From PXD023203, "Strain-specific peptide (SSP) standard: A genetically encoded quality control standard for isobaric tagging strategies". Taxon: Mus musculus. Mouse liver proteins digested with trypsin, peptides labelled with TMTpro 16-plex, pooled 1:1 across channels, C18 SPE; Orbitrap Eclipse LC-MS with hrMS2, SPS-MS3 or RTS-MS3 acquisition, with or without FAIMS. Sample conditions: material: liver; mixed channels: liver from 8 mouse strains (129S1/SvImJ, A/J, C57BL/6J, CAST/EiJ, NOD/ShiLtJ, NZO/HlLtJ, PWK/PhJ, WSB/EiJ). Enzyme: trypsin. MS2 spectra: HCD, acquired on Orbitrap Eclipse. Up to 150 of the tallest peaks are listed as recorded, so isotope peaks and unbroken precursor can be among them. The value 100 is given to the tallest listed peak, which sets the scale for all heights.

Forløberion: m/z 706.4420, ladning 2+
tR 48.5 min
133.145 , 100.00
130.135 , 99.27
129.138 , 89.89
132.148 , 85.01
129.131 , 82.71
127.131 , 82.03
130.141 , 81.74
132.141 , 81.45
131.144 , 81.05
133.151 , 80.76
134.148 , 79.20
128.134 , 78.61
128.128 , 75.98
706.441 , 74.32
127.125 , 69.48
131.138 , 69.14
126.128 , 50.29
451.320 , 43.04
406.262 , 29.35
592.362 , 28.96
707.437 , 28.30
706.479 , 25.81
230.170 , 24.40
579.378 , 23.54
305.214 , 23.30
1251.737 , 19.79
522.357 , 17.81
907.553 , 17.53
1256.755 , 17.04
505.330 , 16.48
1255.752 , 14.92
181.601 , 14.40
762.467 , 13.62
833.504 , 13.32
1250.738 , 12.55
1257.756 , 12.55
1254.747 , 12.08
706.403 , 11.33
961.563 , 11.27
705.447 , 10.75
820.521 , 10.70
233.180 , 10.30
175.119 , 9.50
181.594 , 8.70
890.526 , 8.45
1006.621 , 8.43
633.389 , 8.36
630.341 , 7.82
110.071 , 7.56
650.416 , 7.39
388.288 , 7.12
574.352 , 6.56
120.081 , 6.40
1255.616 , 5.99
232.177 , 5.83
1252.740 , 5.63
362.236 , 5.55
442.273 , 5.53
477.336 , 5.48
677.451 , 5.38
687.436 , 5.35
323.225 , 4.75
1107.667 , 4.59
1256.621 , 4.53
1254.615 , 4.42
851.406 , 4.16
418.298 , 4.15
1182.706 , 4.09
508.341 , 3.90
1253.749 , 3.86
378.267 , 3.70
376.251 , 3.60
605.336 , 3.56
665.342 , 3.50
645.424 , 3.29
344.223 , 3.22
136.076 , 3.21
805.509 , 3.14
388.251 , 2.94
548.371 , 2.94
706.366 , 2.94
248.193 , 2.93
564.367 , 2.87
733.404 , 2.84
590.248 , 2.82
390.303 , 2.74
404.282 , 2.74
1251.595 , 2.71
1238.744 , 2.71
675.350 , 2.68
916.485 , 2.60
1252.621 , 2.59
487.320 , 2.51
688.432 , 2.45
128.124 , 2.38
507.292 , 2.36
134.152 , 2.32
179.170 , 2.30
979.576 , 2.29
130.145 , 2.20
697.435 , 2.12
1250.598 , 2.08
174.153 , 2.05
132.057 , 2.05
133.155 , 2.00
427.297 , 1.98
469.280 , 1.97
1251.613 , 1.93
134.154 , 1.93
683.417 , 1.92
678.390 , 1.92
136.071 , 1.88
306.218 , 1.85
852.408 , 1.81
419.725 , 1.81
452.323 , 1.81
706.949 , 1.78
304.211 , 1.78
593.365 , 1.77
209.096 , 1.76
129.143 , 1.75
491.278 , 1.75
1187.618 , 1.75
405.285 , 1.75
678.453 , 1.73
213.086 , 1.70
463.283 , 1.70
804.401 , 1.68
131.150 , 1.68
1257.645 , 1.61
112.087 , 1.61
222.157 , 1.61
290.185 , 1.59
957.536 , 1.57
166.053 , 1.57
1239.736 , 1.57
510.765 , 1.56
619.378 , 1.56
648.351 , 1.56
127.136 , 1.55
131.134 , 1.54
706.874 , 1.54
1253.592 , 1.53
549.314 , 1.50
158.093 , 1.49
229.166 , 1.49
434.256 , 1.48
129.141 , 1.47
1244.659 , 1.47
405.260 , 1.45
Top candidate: [TMTpro]-TVSLGAGAK[TMTpro], 99%
Modifications: a TMTpro tag on the N-terminus and a TMTpro tag on K9
Calculated monoisotopic mass: 1410.8692 Da
Mass error: +0.2 ppm
Explained intensity: 79%
Bonds covered: 7 of 8
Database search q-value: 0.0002
Protein: Nucleophosmin (Npm1, Q61937)
Residues: 46-54
Taxon: Mus musculus
Stretches of unproven order: L4-G5
Peak assignments:
133.15: reporter ion
130.14: reporter ion
129.14: reporter ion
132.15: reporter ion
129.13: reporter ion
127.13: reporter ion
130.14: reporter ion
132.14: reporter ion
131.14: reporter ion
133.15: reporter ion
134.15: reporter ion
128.13: reporter ion
128.13: reporter ion
706.44: p^2
127.13: reporter ion
131.14: reporter ion
126.13: reporter ion
451.32: y1
406.26: b1
592.36: b3
579.38: y3
305.21: intact tag
522.36: y2
907.55: y7
505.33: b2
762.47: b5
833.50: b6
961.56: b8
820.52: y6
890.53: b7
1006.62: y8
633.39: y4-NH3
650.42: y4
574.35: b3-H2O
477.34: a2
687.44: b4-H2O
378.27: a1
805.51: a6
564.37: a3
487.32: b2-H2O
128.12: reporter ion
134.15: reporter ion
130.15: reporter ion
697.44: p-H2O^2
133.16: reporter ion
134.15: reporter ion
306.22: intact tag+i
452.32: y1+i
706.95: p^2+i
593.37: b3+i
129.14: reporter ion
131.15: reporter ion
127.14: reporter ion
131.13: reporter ion
129.14: reporter ion